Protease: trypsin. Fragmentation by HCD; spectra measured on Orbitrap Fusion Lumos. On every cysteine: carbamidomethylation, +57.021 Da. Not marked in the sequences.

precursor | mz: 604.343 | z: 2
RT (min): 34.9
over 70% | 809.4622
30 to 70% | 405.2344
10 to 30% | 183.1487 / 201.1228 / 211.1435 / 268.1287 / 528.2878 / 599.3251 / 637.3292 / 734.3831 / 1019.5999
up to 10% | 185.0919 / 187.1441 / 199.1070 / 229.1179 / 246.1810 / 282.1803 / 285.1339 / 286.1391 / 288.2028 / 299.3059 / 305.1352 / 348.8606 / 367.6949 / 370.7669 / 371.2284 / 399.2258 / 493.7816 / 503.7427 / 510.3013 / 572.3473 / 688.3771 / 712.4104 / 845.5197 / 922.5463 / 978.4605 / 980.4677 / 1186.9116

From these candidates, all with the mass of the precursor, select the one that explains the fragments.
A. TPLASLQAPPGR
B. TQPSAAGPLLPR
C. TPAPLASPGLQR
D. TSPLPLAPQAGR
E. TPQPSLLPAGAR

D: TSPLPLAPQAGR.

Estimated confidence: confident
Matched peaks: 183.1487 [int(PL-CO)], 185.0919 [int(SP)], 211.1435 [int(PL)], 268.1287 [b3-H2O], 282.1803 [int(PLA)], 286.1391 [b3], 371.2284 [a4], 399.2258 [b4], 405.2344 [y8^2+], 510.3013 [y10^2+], 528.2878 [y5], 599.3251 [y6], 712.4104 [y7], 809.4622 [y8], 922.5463 [y9], 1019.5999 [y10]